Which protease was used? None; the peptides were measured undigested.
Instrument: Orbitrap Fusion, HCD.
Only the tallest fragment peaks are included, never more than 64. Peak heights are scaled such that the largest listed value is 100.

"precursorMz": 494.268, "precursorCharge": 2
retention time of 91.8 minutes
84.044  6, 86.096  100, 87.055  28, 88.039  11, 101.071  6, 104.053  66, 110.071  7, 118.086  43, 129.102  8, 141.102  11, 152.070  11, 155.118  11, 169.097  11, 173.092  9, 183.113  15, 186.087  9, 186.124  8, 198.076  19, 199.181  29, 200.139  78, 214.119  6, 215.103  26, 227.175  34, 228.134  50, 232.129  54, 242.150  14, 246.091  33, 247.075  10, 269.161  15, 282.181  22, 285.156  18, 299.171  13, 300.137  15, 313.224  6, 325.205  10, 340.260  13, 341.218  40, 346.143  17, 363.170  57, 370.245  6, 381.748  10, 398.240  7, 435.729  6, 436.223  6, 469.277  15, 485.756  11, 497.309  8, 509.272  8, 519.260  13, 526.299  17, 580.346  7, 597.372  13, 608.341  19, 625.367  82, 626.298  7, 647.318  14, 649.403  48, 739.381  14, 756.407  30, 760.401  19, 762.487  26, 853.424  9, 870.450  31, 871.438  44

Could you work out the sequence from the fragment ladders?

The precursor sits at m/z 494.268 with charge 2+, so the neutral mass is 986.521 Da.

y ions read from the C-terminal end; the starting point is water plus a proton (19.018):
y1 118.086: +99.068 = V
y2 232.129: +114.043 = N
y3 363.170: +131.041 = M
y? 519.260: +156.090 = a mass that would fit R, or G + V
y? 647.318: +128.058 = Q
y? 760.401: +113.083 = L/I
Subtract the last y ion from the whole peptide (MH+): 227.13 = a mass that would fit A + R, or L/I + N, or Q + V

Starting from a proton (1.007), the b series reads from the N-terminus:
b2 228.134: +227.127 = a mass that would fit A + R, or L/I + N, or Q + V
b3 341.218: +113.084 = L/I
b4 469.277: +128.059 = Q
b5 526.299: +57.022 = G
b6 625.367: +99.068 = V
b7 756.407: +131.040 = M
b8 870.450: +114.043 = N
Remainder from the last b ion to MH+ minus water: 99.07 = V

From these steps alone: (227.127 Da)LQGVMNV. L = Leu or Ile.

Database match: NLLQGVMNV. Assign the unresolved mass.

227.127: NL, 227.127 by calculation
The peptide's calculated mass is 986.522 Da.

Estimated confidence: firm, 99%
Peak assignments: 84.04 imm Q-17; 86.10 imm L/I; 87.06 a1; 101.07 imm Q; 104.05 imm M; 118.09 y1; 186.09 int QG; 199.18 int LL-28; 200.14 a2; 214.12 y2-18; 215.10 y2-17; 227.18 int LL; 228.13 b2; 232.13 y2; 242.15 int LQ; 246.09 int MN; 285.16 int QGV; 299.17 int LQG; 313.22 a3; 341.22 b3; 346.14 y3-17; 363.17 y3; 398.24 int LQGV; 469.28 b4; 485.76 prec-17^2; 509.27 b5-17; 519.26 y5; 526.30 b5; 597.37 a6; 608.34 b6-17; 625.37 b6; 647.32 y6; 739.38 b7-17; 756.41 b7; 760.40 y7; 853.42 b8-17; 870.45 b8